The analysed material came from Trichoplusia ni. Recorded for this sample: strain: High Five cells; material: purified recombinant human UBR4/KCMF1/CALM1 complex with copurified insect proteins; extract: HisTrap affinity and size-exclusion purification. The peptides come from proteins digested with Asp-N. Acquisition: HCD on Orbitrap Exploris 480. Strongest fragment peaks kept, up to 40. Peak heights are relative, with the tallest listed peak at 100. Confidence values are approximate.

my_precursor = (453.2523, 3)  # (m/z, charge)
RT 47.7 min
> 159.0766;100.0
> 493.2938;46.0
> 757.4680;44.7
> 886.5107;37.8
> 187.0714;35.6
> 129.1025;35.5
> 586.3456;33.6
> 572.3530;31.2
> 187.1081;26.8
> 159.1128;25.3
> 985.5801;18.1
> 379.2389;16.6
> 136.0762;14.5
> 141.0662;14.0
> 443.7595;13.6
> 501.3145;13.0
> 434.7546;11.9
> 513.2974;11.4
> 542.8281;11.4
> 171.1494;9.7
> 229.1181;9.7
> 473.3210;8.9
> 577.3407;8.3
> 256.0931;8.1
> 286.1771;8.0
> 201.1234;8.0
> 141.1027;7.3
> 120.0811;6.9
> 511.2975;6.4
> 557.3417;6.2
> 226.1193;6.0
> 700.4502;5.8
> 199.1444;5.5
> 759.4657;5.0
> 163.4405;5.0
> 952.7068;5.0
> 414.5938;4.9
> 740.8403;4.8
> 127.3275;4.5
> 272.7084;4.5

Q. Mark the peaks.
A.
ion	m/z
y5	501.3145
y6 +A	572.3530
y7 +K	700.4502
y8 +G	757.4680
y8²⁺	379.2389
y9 +E	886.5107
y9²⁺	443.7595
y10 +V	985.5801
y10²⁺	493.2938
y11²⁺ +V	542.8281
y12²⁺ +S	586.3456
b2 +DA	187.0714
y9-H2O²⁺	434.7546
y12-H2O²⁺	577.3407
b3-H2O	256.0931
a2	159.0766
internal SV-CO	159.1128
internal VV-CO	171.1494
internal SV	187.1081
internal VV	199.1444
internal VE-CO	201.1234
internal VE	229.1181
internal SVV	286.1771

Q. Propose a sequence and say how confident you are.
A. DASVVEGKAARIAA
Confidence: firm
Runners-up: nothing close

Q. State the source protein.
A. Extracellular sulfatase SULF-1 homolog (LOC113492771, A0A7E5VD57), residues 658 to 671.